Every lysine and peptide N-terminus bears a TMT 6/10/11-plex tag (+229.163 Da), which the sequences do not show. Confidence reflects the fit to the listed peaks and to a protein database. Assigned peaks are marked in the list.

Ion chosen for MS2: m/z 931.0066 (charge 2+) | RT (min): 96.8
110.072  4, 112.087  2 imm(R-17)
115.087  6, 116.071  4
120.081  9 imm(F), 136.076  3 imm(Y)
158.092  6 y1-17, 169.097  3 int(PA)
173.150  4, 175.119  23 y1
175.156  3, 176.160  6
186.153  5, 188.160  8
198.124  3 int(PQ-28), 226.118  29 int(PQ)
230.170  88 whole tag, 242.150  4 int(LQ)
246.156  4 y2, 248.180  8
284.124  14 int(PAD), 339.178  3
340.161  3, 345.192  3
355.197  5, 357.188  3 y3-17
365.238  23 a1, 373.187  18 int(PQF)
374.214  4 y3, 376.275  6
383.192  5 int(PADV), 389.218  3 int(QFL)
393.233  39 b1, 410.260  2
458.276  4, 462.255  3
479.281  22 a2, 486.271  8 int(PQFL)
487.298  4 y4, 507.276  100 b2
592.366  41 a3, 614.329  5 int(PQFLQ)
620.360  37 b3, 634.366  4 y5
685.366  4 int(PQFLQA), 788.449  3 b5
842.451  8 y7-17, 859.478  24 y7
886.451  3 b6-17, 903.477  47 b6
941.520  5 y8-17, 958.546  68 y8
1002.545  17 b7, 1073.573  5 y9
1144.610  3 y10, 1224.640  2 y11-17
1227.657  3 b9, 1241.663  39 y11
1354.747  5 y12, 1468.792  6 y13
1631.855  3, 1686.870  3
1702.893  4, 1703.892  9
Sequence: YNLPADVPQFLQAR, firm, 99%
Modifications: only the fixed ones | Mass error: -5.9 ppm | Backbone bonds with an ion: 12 of 13 | Taxon: Equus caballus | Residues the ladder does not order: P8-Q9

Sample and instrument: The sample analysed here came from Equus caballus. Conditions of this sample: strain: Thoroughbred; material: gluteus medius muscle; mixed groups: 5 RER-susceptible and 5 control horses in one TMT11 multiplex. Digestion enzyme: trypsin. MS/MS acquired on Q Exactive HF.